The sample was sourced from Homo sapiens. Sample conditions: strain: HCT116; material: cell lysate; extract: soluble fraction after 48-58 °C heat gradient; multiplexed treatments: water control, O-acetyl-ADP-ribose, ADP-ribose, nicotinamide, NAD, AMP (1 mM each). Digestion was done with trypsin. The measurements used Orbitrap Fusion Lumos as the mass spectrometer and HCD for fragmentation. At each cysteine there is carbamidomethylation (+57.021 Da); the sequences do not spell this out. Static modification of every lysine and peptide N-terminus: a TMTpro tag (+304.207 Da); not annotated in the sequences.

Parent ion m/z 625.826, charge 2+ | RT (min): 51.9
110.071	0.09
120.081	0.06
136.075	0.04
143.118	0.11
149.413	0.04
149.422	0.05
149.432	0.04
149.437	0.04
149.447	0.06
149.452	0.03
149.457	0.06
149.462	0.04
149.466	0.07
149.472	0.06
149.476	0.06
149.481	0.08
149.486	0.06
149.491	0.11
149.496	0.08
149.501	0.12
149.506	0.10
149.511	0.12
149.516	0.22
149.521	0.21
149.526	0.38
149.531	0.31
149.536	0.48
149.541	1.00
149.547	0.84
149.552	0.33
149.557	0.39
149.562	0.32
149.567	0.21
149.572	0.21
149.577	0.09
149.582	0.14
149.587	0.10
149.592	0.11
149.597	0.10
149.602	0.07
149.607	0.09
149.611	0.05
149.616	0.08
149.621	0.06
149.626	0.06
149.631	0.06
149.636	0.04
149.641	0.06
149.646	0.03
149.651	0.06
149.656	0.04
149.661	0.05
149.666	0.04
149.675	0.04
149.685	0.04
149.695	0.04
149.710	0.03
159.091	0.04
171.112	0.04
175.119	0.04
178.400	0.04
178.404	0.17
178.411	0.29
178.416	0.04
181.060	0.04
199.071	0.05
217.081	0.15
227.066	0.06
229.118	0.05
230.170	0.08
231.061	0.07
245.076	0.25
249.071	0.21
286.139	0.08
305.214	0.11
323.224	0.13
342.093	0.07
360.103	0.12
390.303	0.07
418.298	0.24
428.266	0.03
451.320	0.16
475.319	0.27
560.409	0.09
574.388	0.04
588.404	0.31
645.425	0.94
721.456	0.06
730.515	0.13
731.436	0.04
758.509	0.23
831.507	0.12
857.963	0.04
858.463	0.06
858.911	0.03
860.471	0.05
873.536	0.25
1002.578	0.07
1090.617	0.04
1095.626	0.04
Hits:
* LGLGIDEDD [very strong, 99%]
PTMs: only the fixed ones
Formula: C47[13C]7H88N10[15N]2O21
Explained intensity: 24%
Bonds covered: 7 of 8
Taxon: Homo sapiens
Residues the ladder does not order: none
Identified fragments: 231.06 = y2-H2O+, 249.07 = y2+, 286.14 = int(GID), 305.21 = whole tag, 360.10 = y3-H2O+, 390.30 = a1+, 418.30 = b1+, 475.32 = b2+, 560.41 = a3+, 588.40 = b3+, 645.43 = b4+, 730.52 = a5+, 758.51 = b5+, 873.54 = b6+, 1002.58 = b7+